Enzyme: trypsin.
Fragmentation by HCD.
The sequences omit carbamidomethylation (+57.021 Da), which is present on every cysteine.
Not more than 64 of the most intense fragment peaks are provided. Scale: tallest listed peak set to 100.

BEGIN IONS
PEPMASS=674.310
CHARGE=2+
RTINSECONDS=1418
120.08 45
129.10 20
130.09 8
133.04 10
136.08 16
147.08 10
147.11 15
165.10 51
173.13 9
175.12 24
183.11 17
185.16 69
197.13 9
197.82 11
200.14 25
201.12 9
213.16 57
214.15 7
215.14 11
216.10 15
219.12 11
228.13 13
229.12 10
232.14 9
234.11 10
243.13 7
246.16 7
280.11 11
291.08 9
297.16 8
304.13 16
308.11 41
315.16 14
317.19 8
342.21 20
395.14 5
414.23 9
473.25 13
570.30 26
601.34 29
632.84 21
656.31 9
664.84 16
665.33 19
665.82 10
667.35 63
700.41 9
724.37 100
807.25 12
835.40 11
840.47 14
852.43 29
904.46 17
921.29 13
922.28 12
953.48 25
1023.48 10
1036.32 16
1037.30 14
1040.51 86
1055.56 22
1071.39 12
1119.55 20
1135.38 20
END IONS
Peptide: FCSTQGPP[+15.9949]GPAGR (0.45); alternatively FCSTQGPPGP[+15.9949]AGR (0.25); alternatively another sequence or form (0.30)
These differ only in where the modification sits.
Observed mass: 1346.605 Da
Annotated peaks, assuming the first: 724.37 -> y8 | 1040.51 -> y11 | 667.35 -> y7 | 120.08 -> imm(F) | 308.11 -> b2 | 852.43 -> y9 | 570.30 -> y6 | 953.48 -> y10 | 175.12 -> y1 | 835.40 -> y9-NH3 | 280.11 -> a2 | 133.04 -> imm(C(cam)) | 1023.48 -> y11-NH3 | 232.14 -> y2 | 395.14 -> b3